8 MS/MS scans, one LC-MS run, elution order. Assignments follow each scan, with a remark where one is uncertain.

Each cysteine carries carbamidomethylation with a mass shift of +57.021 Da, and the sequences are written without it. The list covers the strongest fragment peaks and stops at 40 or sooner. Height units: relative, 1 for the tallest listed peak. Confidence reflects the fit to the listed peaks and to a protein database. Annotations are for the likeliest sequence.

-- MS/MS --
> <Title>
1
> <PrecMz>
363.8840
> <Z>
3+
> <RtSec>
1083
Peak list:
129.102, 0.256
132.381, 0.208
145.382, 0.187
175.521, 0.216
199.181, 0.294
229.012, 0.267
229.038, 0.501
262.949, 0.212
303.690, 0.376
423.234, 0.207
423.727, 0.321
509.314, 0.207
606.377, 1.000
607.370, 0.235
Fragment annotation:
| m/z | ion |
|---|---|
| 509.31 | y4+ |
| 606.38 | y5+ +P |
| 303.69 | y5++ |
| 129.10 | y1-H2O+ |
| 423.23 | y7-H2O++ |
| 423.73 | y7-NH3++ |
| 199.18 | a2+ |
ID: IIQEPPHKK
How sure: 65%
Close rivals: another sequence or form, probability 35%
Measured neutral mass: 1088.630 Da

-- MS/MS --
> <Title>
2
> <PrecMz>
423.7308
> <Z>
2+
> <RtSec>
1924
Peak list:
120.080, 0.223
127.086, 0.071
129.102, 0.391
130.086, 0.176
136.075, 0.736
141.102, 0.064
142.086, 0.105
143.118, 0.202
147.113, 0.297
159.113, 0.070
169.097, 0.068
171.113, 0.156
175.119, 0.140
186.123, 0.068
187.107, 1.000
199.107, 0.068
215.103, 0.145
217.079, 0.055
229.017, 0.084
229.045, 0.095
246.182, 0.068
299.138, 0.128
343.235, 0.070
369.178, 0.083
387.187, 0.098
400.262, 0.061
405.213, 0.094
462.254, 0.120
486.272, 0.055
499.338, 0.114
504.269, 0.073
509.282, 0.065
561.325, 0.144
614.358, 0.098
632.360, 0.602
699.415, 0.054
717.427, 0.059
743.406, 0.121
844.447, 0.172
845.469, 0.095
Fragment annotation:
| m/z | ion |
|---|---|
| 147.11 | y1+ +K |
| 246.18 | y2+ +V |
| 462.25 | y4+ +DT |
| 561.33 | y5+ +V |
| 632.36 | y6+ +A |
| 215.10 | b2+ +DV |
| 129.10 | y1-H2O+ |
| 130.09 | y1-NH3+ |
| 614.36 | y6-H2O+ |
| 187.11 | a2+ |
| 143.12 | internal VA-CO |
| 171.11 | internal VA |
| 387.19 | internal AVDT |
ID: DVAVDTVK
How sure: 90%
Calculated mass: 845.4494 Da
Precursor error: -2.8 ppm
Species: Homo sapiens
Measured neutral mass: 845.447 Da

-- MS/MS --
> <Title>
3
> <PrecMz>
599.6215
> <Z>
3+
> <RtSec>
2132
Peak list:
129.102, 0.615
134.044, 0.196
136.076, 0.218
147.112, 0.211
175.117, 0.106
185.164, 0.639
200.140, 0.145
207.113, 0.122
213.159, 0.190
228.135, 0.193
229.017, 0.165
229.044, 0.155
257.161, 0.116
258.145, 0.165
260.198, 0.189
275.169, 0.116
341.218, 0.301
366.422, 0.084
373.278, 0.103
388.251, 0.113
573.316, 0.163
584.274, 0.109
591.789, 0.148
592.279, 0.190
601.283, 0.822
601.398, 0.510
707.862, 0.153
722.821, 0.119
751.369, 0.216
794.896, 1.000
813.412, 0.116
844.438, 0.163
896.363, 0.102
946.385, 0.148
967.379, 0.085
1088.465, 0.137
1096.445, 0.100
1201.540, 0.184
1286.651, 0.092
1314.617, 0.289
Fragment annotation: none
ID: unknown
Measured neutral mass: 1795.843 Da

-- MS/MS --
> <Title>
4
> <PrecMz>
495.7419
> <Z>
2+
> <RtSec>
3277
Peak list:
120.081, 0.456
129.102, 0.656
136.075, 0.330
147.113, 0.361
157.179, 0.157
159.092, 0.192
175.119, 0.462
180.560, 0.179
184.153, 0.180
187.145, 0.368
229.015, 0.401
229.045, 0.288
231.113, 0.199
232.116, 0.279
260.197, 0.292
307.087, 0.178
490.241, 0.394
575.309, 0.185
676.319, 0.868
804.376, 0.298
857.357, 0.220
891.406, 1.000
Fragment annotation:
| m/z | ion |
|---|---|
| 175.12 | y1+ +R |
| 490.24 | y3+ +WE |
| 676.32 | y4+ +W |
| 804.38 | y5+ +Q |
| 891.41 | y6+ +S |
| 159.09 | imm W |
ID: VSQWWER
How sure: 95%
Calculated mass: 989.4719 Da
Precursor error: -2.7 ppm
Species: Homo sapiens
Measured neutral mass: 989.469 Da

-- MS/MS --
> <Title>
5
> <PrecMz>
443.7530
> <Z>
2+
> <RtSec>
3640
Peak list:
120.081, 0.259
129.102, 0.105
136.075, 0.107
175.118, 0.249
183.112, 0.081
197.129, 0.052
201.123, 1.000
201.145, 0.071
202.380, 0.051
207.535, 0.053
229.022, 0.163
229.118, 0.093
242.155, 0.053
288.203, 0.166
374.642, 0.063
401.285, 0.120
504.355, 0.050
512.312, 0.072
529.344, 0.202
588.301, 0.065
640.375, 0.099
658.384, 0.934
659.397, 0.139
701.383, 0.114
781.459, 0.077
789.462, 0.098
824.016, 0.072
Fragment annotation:
| m/z | ion |
|---|---|
| 175.12 | y1+ +R |
| 288.20 | y2+ +I |
| 401.29 | y3+ +I |
| 529.34 | y4+ +Q |
| 658.38 | y5+ +E |
| 229.12 | b2+ +DI |
| 512.31 | y4-NH3+ |
| 640.38 | y5-H2O+ |
| 201.12 | a2+ |
ID: DIEQIIR
How sure: 90%
Calculated mass: 885.4920 Da
Precursor error: -0.6 ppm
Species: Homo sapiens
Measured neutral mass: 885.491 Da

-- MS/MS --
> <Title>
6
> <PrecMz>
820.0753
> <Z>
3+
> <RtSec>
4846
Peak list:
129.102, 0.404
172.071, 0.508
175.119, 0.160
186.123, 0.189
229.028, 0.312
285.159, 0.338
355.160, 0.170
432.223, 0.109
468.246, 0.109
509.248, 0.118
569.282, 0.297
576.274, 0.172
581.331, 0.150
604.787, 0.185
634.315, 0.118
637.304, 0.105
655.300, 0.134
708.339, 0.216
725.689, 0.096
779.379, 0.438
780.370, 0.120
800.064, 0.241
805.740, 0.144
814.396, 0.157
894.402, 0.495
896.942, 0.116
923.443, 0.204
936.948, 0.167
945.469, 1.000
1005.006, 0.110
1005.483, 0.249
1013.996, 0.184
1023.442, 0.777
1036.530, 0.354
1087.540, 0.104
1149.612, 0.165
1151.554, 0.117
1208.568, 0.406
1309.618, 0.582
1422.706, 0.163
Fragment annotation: none
ID: unidentified
Measured neutral mass: 2457.204 Da

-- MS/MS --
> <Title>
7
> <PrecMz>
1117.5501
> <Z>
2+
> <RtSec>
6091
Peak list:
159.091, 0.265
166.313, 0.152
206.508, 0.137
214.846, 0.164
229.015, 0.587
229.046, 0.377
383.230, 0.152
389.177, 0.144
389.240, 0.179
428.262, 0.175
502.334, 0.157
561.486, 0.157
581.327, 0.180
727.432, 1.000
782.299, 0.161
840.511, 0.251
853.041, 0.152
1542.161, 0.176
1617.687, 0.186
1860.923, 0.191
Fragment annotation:
| m/z | ion |
|---|---|
| 389.24 | y3+ +LEK |
| 727.43 | y6+ +PQI |
| 840.51 | y7+ +L |
| 581.33 | internal PQILE |
| 159.09 | imm W |
ID: VLGWGGSYDDDTQLPQILEK
How sure: 60%
Close rivals: another sequence or form, probability 40%
Measured neutral mass: 2233.086 Da

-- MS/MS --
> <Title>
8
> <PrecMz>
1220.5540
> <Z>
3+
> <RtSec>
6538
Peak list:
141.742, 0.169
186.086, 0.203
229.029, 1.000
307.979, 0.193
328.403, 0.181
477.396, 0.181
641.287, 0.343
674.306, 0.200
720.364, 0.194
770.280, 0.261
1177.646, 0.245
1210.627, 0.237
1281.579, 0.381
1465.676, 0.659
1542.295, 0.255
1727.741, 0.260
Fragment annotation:
| m/z | ion |
|---|---|
| 720.36 | y7+ |
| 1281.58 | y11+ |
| 641.29 | y11++ |
| 1465.68 | y13+ +PS |
| 1727.74 | y15+ +DF |
| 770.28 | b8-H2O+ |
| 186.09 | internal GQ |
ID: GSGDDQEVLFDQILMGQVDFPSPYWDNVSDSAK
How sure: 60%
Close rivals: another sequence or form, probability 40%
Measured neutral mass: 3658.640 Da

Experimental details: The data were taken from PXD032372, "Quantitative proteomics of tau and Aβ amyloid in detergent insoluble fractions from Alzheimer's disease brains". The sample was prepared from Homo sapiens. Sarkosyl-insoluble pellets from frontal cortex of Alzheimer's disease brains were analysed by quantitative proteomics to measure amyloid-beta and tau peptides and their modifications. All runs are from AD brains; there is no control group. Experimental condition: material: frontal cortex; clinical group: Alzheimer's disease. Proteins were cut into peptides with trypsin. The instrument in this experiment was Orbitrap Eclipse; ions were fragmented by HCD.